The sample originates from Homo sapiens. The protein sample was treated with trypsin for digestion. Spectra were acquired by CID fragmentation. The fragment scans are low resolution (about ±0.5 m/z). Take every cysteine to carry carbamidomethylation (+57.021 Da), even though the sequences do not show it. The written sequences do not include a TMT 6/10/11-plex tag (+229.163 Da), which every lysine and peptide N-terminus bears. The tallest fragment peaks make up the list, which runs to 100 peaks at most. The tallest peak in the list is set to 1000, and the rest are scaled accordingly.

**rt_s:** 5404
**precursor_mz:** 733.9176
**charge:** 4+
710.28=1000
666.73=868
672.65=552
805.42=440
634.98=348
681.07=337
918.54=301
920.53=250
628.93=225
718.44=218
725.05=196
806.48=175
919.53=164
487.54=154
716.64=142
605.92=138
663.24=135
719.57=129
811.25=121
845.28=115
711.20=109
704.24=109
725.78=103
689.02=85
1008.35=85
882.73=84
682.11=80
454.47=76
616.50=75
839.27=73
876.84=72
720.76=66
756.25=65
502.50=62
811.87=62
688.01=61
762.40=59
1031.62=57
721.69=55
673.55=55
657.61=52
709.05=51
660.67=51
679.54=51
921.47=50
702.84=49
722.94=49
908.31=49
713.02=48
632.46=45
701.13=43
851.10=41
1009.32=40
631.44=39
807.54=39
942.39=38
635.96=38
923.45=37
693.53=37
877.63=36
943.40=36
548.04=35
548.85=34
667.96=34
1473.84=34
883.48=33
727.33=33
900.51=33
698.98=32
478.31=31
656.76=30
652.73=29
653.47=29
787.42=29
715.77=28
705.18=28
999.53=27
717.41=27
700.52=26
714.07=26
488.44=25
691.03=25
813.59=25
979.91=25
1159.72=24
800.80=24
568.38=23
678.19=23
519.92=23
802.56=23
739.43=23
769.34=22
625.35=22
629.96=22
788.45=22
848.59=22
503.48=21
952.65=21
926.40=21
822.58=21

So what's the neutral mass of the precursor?
Mass (neutral) 2931.641 Da, computed as (m/z − 1.00728) × 4.

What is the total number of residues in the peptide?
Length: 23 residues.

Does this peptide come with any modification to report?
No, none.

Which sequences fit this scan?
APEKPLHEVPSGNSLLSSETILR
Certainty: 99%
Next best: none close

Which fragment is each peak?
710.28 b16 3+ | 672.65 b15 3+ | 805.42 y7 | 634.98 b14 3+ | 681.07 b8 2+ | 918.54 y8 | 718.44 y6 | 806.48 y7 13C | 919.53 y8 13C | 605.92 b13 3+ | 719.57 y6 13C | 811.25 b19 3+ | 689.02 y13 2+ | 1008.35 b15 2+ | 882.73 b21 3+ | 1031.62 y9 | 631.44 y5 | 1473.84 y14

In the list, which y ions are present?
y5, y6, y7, y8, y9, y13 and y14.

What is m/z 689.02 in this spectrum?
m/z 689.02 is assigned as y13 2+, that is, the last 13 residues (SGNSLLSSETILR), charge 2+.